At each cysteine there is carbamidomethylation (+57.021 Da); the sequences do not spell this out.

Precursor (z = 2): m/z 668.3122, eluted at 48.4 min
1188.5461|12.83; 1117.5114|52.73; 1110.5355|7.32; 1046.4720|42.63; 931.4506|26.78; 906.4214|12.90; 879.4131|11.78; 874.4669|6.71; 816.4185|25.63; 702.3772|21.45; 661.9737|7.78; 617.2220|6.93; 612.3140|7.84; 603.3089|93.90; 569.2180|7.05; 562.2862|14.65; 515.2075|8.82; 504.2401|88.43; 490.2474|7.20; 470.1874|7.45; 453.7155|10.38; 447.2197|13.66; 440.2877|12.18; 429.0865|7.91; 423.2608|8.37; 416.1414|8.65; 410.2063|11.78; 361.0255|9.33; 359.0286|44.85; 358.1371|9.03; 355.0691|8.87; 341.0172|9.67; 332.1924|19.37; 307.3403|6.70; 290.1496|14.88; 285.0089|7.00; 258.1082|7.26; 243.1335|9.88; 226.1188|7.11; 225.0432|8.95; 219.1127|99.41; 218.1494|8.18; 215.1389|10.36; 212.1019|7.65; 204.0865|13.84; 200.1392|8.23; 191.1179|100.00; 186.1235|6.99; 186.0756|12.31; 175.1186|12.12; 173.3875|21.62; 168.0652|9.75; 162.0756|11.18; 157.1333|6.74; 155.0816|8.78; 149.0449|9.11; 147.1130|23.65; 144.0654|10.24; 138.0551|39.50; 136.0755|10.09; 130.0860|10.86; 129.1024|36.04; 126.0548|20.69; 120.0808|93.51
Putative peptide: FAADDNVVGDNAK
Conf.: high, 99%
Lower-ranked matches: none found
Mods: none
Molecular formula: C56H86N16O22
Precursor error: -0.3 ppm
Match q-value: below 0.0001
Residues the ladder does not order: none
Peak identities:
* 120.08 = imm F
* 129.10 = y1-H2O
* 130.09 = y1-NH3
* 147.11 = y1
* 191.12 = a2
* 200.14 = y2-H2O
* 218.15 = y2
* 219.11 = b2
* 258.11 = internal AAD
* 290.15 = b3
* 332.19 = y3
* 358.14 = internal GDNA
* 416.14 = internal ADDN
* 447.22 = y4
* 504.24 = y5
* 603.31 = y6
* 617.22 = b6-NH3
* 702.38 = y7
* 816.42 = y8
* 931.45 = y9
* 1046.47 = y10
* 1117.51 = y11
* 1188.55 = y12

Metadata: Label-free metaproteomics of stool microbes from healthy volunteers and ulcerative colitis patients, run in parallel with 16S rRNA sequencing, to find proteins differing between the groups. A subset of samples was also enriched with a biotinylated fluorophosphonate probe to profile active serine hydrolases. Experimental condition: organism: human gut microbiota; material: fecal microbes (stool). Peptides were generated by digestion with trypsin. Acquired on Orbitrap Fusion with HCD.